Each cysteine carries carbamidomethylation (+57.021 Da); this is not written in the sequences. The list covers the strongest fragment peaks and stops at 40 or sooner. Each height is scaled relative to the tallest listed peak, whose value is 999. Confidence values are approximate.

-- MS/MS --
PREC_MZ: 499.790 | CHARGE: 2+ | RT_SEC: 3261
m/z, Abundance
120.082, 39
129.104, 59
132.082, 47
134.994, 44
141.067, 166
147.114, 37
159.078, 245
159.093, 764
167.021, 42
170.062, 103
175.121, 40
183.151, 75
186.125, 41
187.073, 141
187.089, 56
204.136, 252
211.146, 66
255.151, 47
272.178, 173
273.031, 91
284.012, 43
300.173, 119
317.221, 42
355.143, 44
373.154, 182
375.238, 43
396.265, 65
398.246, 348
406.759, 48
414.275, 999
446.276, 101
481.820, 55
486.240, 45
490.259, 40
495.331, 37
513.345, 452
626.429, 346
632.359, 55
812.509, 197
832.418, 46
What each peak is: 147.114 y1, 204.136 y2, 317.221 y3, 414.275 y4, 513.345 y5, 626.429 y6, 812.509 y7, 406.759 y7^2+, 187.073 b2, 373.154 b3, 486.240 b4, 129.104 y1-18, 186.125 y2-18, 396.265 y4-18, 398.246 y7-17^2+, 355.143 b3-18, 159.078 a2, 183.151 internal PI-28, 211.146 internal PI, 272.178 internal WL-28, 300.173 internal WL, 159.093 imm W
Leading candidate: GEWLVPIGK (secure)
Modified residues: none; Observed mass: 997.565 Da; Stretches of unproven order: G1-E2

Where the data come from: organism=Homo sapiens. How were the ions fragmented? By HCD.